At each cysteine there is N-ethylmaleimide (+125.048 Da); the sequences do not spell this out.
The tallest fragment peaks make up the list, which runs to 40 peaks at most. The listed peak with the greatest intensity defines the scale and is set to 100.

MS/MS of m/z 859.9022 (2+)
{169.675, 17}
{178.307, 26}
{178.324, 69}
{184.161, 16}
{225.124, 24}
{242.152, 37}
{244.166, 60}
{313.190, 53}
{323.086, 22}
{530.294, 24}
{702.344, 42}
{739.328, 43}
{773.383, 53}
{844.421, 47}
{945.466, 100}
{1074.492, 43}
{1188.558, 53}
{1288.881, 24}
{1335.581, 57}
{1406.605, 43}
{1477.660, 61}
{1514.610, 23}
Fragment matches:
m/z 225.124: b2-NH3
m/z 242.152: b2
m/z 244.166: y2
m/z 313.190: b3
m/z 530.294: y6
m/z 702.344: y8
m/z 739.328: y16^2
m/z 773.383: y9
m/z 844.421: y10
m/z 945.466: y11
m/z 1074.492: b11
m/z 1188.558: y13
m/z 1335.581: y14
m/z 1406.605: y15
m/z 1477.660: y16
Possible peptides:
- LQAAM(ox)NETAAGDGASAPK [99%]
Modifications: oxidation on M5; Molecular formula: C69H115N21O28S; Calculated monoisotopic mass: 1717.7941 Da; Error: -2.5 ppm; Matched intensity: 79%; Backbone bonds with an ion: 11 of 17; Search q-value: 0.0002; Measured neutral mass: 1717.790 Da; Order not shown by the fragments: L1-Q2, N6-E7, G13-A16, P17-K18

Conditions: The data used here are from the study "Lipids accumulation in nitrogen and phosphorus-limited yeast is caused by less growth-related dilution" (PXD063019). The study covers Yarrowia lipolytica and Rhodotorula toruloides. Sample conditions: strain: IFO0880; material: cells; method: label-free data-dependent acquisition, Orbitrap Fusion Lumos. Digestion enzyme: trypsin. The peptide ions were fragmented by HCD.